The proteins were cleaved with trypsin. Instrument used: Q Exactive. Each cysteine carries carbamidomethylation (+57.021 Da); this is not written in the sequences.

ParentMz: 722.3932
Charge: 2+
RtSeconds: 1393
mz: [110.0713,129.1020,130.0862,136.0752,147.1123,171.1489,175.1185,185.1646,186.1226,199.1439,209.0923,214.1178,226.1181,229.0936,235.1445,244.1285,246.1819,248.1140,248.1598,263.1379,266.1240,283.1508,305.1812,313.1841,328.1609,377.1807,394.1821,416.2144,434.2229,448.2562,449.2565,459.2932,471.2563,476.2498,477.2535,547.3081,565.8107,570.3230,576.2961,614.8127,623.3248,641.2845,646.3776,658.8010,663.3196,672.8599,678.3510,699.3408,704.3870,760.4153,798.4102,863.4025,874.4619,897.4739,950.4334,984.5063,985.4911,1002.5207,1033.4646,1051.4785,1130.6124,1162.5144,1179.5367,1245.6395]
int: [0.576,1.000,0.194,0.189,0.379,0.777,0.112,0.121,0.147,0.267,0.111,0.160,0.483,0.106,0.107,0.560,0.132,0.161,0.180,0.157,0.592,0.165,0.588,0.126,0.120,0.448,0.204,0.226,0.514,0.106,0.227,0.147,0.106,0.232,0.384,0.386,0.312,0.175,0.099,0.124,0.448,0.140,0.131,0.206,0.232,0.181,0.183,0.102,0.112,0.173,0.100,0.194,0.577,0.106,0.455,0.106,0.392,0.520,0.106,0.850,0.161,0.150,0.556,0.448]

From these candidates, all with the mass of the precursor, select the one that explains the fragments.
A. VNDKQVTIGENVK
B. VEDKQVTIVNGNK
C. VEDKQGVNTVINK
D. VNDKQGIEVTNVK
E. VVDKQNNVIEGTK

Best fit: E

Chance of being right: 99%
Ion assignments: 129.1020 (y(1)-H2O); 171.1489 (a(2)); 305.1812 (y(3)); 874.4619 (y(8)); 244.1285 (internal-DK); 1002.5207 (y(9)); 434.2229 (y(4)); 623.3248 (y(11) 2+); 1245.6395 (y(11)); 985.4911 (y(9)-NH3); 547.3081 (y(5)); 147.1123 (y(1)); 565.8107 (y(10) 2+); 199.1439 (b(2)); 416.2144 (y(4)-H2O); 130.0862 (y(1)-NH3); 672.8599 (y(12) 2+); 248.1598 (y(2)); 570.3230 (b(5)); 760.4153 (y(7)); 1130.6124 (y(10)); 214.1178 (internal-NV); 186.1226 (internal-NV-CO); 646.3776 (y(6)); 614.8127 (y(11)-NH3 2+); 328.1609 (internal-NNV); 897.4739 (b(8)); 984.5063 (y(9)-H2O); 229.0936 (internal-NN); 471.2563 (internal-VDKQ); 798.4102 (b(7))